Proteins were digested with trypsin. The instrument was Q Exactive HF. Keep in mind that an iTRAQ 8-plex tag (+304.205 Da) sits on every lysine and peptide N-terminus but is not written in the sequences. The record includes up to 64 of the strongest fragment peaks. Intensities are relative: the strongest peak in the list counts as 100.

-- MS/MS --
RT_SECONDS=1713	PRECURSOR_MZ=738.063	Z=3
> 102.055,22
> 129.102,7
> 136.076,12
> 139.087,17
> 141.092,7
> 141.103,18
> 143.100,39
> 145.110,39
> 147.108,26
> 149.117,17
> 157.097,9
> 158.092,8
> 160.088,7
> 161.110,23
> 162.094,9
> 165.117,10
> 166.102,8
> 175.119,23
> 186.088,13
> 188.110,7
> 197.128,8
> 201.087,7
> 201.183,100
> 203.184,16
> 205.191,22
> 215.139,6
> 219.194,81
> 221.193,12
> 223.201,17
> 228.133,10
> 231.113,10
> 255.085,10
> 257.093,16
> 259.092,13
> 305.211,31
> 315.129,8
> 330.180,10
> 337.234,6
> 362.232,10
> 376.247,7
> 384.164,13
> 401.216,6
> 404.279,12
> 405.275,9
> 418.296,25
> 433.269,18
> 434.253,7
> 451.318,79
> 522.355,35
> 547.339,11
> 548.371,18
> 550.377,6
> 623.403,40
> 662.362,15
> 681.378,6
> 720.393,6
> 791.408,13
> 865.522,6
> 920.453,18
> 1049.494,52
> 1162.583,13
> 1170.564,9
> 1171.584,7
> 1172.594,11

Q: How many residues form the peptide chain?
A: Residues: 14.

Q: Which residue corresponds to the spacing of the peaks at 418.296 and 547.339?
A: Observed difference: 129.043. Matching residue: glutamate (E). Residue mass: 129.043.

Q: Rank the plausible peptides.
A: LEDEEELNAELTAK
Assignment confidence: firm
Also possible: none found

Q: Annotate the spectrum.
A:
  102.055 imm E
  305.211 whole tag
  315.129 internal NAE
  418.296 b1
  433.269 y5^2+
  451.318 y1
  522.355 y2
  547.339 b2
  623.403 y3
  662.362 b3
  791.408 b4
  865.522 y5
  920.453 b5
  1049.494 b6
  1162.583 b7